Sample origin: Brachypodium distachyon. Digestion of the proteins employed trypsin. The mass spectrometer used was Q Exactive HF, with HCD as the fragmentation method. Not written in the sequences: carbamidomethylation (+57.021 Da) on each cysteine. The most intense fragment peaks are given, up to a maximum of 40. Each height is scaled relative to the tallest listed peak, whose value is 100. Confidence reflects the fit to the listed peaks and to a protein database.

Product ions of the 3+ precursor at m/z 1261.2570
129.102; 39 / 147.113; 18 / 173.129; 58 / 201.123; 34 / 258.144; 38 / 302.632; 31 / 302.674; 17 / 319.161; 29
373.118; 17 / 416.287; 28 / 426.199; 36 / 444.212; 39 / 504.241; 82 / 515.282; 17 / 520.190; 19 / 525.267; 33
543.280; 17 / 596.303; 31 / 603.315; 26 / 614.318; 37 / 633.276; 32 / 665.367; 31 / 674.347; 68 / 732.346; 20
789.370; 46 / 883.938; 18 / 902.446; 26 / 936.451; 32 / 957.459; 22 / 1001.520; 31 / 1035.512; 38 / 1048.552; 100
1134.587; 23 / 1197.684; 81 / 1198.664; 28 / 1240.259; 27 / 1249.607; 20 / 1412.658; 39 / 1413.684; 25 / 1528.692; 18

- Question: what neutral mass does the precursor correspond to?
  It is 3780.749 Da, since (m/z − 1.00728) × 3 gives that value.

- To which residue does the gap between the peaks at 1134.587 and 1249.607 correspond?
  The match is aspartate (D): gap 115.020, residue mass 115.027.

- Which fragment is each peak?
    147.113 y1 +K
  319.161 y3 +GD
  504.241 y5 +GQ
  603.315 y6 +V
  674.347 y7 +A
  789.370 y8 +D
  936.451 y9 +F
  1035.512 y10 +V
  1134.587 y11 +V
  1249.607 y12 +D
  1412.658 y13 +Y
  883.938 y16++ +PEK
  957.459 y17++ +M[Oxidation]
  201.123 b2 +SL
  258.144 b3 +G
  444.212 b5 +AD
  543.280 b6 +V
  614.318 b7 +A
  129.102 y1-H2O
  426.199 b5-H2O
  525.267 b6-H2O
  596.303 b7-H2O
  173.129 a2
  515.282 a6

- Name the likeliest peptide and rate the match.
  SLGADVAIDYTKENFEDM[Oxidation]PEKYDVVFDAVGQGDK, probability 99%

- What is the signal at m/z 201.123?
  The ion observed at m/z 201.123 is b2. It represents the first 2 residues (SL), charge 1+.

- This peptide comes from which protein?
  Enoyl reductase (ER) domain-containing protein (LOC100825430, I1I6Q9), residues 268 to 301.

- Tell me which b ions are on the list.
  b2, b3, b5, b6 and b7.

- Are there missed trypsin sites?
  The sequence shows 2: after K12 and K21.